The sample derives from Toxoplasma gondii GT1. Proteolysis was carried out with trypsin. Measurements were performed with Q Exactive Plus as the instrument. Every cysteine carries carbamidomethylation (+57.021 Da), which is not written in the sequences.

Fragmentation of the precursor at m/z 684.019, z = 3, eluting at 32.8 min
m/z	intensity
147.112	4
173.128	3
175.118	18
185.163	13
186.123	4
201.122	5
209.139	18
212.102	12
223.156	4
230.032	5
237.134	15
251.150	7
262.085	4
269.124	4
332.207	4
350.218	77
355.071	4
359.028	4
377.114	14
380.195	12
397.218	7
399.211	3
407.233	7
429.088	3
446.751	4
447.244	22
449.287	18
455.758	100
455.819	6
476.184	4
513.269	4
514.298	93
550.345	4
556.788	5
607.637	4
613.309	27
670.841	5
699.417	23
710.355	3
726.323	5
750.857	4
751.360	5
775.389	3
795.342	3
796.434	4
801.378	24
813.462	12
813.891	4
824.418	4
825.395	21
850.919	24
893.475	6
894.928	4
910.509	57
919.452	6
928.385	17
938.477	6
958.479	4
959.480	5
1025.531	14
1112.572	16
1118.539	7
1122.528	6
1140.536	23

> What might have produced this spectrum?
VLHVTCDISDPNGKPLER
Estimated confidence: very strong

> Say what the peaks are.
173.128 (int VT-28), 175.118 (y1), 185.163 (a2), 186.123 (int GK), 201.122 (int VT), 209.139 (int HV-28), 212.102 (int PN), 223.156 (int LH-28), 237.134 (int HV), 251.150 (int LH), 262.085 (int TC), 269.124 (int PNG), 332.207 (b3-18), 350.218 (b3), 377.114 (int TCD), 397.218 (int PNGK), 407.233 (y7^2), 446.751 (y8-18^2), 447.244 (y8-17^2), 449.287 (b4), 455.758 (y8^2), 476.184 (int VTCD), 513.269 (y9^2), 514.298 (y4), 550.345 (b5), 556.788 (y10^2), 670.841 (y12^2), 699.417 (y6), 710.355 (b6), 750.857 (y13^2), 751.360 (y13^2 13C), 796.434 (y7-17), 801.378 (y14^2), 813.462 (y7), 825.395 (b7), 850.919 (y15^2), 893.475 (y8-17), 910.509 (y8), 919.452 (y16^2), 938.477 (b8), 1025.531 (y9), 1112.572 (y10), 1122.528 (b10-18), 1140.536 (b10)